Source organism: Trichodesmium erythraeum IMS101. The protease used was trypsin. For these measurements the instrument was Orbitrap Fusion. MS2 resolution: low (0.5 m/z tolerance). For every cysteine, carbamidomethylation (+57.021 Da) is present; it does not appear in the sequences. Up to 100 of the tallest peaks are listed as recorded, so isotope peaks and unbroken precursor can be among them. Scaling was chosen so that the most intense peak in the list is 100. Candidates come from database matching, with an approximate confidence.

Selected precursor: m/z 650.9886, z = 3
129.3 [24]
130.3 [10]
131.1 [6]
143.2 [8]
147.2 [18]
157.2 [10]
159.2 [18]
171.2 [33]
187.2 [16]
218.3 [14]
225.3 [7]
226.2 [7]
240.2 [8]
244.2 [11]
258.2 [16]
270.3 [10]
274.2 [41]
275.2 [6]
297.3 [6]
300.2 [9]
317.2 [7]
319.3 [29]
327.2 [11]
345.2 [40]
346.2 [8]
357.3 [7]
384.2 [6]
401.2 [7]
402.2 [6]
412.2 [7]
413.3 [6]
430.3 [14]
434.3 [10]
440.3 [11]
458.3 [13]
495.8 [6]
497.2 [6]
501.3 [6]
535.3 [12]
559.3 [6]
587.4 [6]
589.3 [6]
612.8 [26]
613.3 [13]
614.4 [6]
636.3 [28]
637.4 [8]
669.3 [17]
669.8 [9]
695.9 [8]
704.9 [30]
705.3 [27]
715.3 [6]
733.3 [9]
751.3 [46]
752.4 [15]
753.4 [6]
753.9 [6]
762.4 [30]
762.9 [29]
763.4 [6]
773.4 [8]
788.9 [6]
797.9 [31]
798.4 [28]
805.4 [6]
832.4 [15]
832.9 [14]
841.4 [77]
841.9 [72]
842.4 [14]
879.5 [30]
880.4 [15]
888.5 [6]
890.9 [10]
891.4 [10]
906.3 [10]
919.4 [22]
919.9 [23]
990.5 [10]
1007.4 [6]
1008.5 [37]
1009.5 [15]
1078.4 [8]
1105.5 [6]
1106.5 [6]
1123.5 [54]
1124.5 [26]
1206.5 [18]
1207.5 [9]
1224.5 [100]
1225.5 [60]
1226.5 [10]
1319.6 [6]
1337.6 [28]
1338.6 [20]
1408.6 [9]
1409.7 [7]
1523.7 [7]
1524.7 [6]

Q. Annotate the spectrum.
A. y1 +K = 147.2, y2 +A = 218.3, y3 +T = 319.3, y4 +D = 434.3, y5 +T = 535.3, y6 +T = 636.3, y7 +D = 751.3, y8 +K = 879.5, y8²⁺ = 440.3, y9 +E = 1008.5, y10 +D = 1123.5, y11 +T = 1224.5, y11²⁺ = 612.8, y12 +L = 1337.6, y12²⁺ = 669.3, y13 +A = 1408.6, y13²⁺ = 704.9, y14 +D = 1523.7, y14²⁺ = 762.4, y15²⁺ +A = 797.9, y16²⁺ +S = 841.4, y17²⁺ +V = 890.9, y18²⁺ +G = 919.9, b2 +LG = 171.2, b3 +V = 270.3, b4 +S = 357.3, y7-H2O = 733.3, y9-H2O = 990.5, y9-H2O²⁺ = 495.8, y10-H2O = 1105.5, y11-H2O = 1206.5, y12-H2O = 1319.6, y13-H2O²⁺ = 695.9, y15-H2O²⁺ = 788.9, y16-H2O²⁺ = 832.4, a2 = 143.2, y6+i = 637.4, y7+i = 752.4, y8+i = 880.4, y9+i = 1009.5, y10+i = 1124.5, y11-H2O+i = 1207.5, y11+i = 1225.5, y12+i = 1338.6, y13+i = 1409.7, y14+i = 1524.7

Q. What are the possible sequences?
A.
1. LGVSADALTDEKDTTDTAK, almost certain, 99%

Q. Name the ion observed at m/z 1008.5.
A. That peak, m/z 1008.5, is y9: the last 9 residues (EKDTTDTAK), charge 1+.